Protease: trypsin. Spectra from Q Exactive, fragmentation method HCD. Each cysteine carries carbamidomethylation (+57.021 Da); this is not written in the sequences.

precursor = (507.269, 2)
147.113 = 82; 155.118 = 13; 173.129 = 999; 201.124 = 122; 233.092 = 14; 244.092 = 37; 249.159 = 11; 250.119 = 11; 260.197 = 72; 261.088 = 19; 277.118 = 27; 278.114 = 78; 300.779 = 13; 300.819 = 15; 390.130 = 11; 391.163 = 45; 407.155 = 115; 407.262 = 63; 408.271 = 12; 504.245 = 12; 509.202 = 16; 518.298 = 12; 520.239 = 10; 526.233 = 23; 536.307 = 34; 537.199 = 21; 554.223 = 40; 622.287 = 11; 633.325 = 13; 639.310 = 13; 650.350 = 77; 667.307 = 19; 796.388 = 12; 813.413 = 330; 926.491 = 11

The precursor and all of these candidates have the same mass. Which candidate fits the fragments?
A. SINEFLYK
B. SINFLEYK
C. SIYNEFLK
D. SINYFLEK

Answer: C

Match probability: 99%
Interpreted peaks:
y1 147.113
a2 173.129
b2 201.124
internal NE 244.092
internal YN-CO 250.119
y2 260.197
internal EF 277.118
internal YN 278.114
internal NEF 391.163
internal YNE 407.155
y3 407.262
internal NEFL 504.245
y4-H2O 518.298
internal IYNE 520.239
y4 536.307
internal YNEF 554.223
y5-NH3 633.325
y5 650.350
y6-NH3 796.388
y6 813.413
y7 926.491